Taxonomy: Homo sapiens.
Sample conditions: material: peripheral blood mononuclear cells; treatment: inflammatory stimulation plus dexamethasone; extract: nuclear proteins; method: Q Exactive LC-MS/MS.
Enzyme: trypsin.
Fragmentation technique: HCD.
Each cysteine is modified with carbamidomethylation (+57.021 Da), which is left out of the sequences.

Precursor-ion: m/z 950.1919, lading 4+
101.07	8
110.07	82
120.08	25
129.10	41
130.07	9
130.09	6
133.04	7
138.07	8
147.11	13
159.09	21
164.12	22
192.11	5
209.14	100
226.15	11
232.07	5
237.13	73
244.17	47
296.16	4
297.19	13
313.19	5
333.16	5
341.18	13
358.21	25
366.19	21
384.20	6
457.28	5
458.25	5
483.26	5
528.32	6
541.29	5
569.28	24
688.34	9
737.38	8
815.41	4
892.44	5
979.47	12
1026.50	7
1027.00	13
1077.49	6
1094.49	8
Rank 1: HVFGQPAKADQCYEDVRVSQTTWDSGFCAVNPK
Estimated confidence: highly likely
Mods: only the fixed ones | Share of listed intensity explained: 89% | Bond coverage: 13 of 32 | From protein: Coronin-1A (CORO1A, P31146) | Order not fixed by the main ion series: H1-V2, G4-Q5, P6-D15, V16-W23, G26-F27
Identified fragments:
209.14  a2
110.07  imm(H)
237.13  b2
244.17  y2
129.10  y1-H2O
120.08  imm(F)
358.21  y3
569.28  b5
159.09  imm(W)
366.19  b3-H2O
297.19  int. PAK
147.11  y1
341.18  y3-NH3
1027.00  y18++ isotope
979.47  y9
226.15  y2-H2O
688.34  y6
1094.49  y10
101.07  imm(Q)
1026.50  y18++
133.04  imm(C(cam))
130.09  y1-NH3
528.32  y5
384.20  b3
892.44  y8
333.16  int. FGQ
457.28  y4
483.26  int. PAKAD
541.29  a5
232.07  int. CA